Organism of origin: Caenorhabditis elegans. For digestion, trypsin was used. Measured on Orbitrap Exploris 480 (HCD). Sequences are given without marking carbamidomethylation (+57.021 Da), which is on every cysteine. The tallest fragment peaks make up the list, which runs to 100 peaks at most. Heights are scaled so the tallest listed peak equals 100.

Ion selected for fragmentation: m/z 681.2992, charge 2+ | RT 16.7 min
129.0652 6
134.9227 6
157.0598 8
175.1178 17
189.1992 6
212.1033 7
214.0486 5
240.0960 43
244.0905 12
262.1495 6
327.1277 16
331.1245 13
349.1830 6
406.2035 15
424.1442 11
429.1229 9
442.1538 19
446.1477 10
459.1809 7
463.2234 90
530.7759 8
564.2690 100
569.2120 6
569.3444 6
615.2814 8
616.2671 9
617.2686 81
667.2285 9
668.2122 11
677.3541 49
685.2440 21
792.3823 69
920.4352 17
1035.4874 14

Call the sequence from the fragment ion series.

The precursor's neutral mass is 1360.584 Da, given m/z 681.2992 and charge 2+.

Reading from the C-terminal end, the y series starts at water plus a proton (19.018):
y1 175.1178: +156.1000 = R
y2 262.1495: +87.0317 = S
y3 349.1830: +87.0335 = S
y4 406.2035: +57.0205 = G
y5 463.2234: +57.0199 = G
y6 564.2690: +101.0456 = T
y7 677.3541: +113.0851 = L/I
y8 792.3823: +115.0282 = D
y9 920.4352: +128.0529 = Q
Interval from the last y ion to the full peptide (MH+): 441.16 = a gap, not read here

With a proton (1.007) as the starting point, the b ladder from the N-terminus reads:
b(n) 240.0960: +239.0887 = a gap, not read here
b(n) 327.1277: +87.0317 = S
b(n) 442.1538: +115.0261 = D
b(n) 685.2440: +243.0902 = maybe D + Q, or E + N, or G + W; order not shown

From these steps alone: [239.0887]SDQDLTGGSSR. Mass does not tell L from I, so L stands for either.

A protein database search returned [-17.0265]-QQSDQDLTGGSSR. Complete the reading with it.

239.0887: [-17.0265]-QQ, 239.091 by calculation
The peptide's calculated mass is 1360.586 Da.

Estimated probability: 99%
Labelled peaks:
m/z 564.27: y6
m/z 463.22: y5
m/z 617.27: y12-NH3^2+
m/z 792.38: y8
m/z 677.35: y7
m/z 240.10: b2
m/z 685.24: b6
m/z 442.15: b4
m/z 920.44: y9
m/z 175.12: y1
m/z 327.13: b3
m/z 406.20: y4
m/z 331.12: internal QSD
m/z 244.09: internal DQ
m/z 668.21: b6-NH3
m/z 424.14: b4-H2O
m/z 446.15: internal SDQD
m/z 667.23: b6-H2O
m/z 459.18: internal QSDQ
m/z 212.10: a2
m/z 262.15: y2
m/z 349.18: y3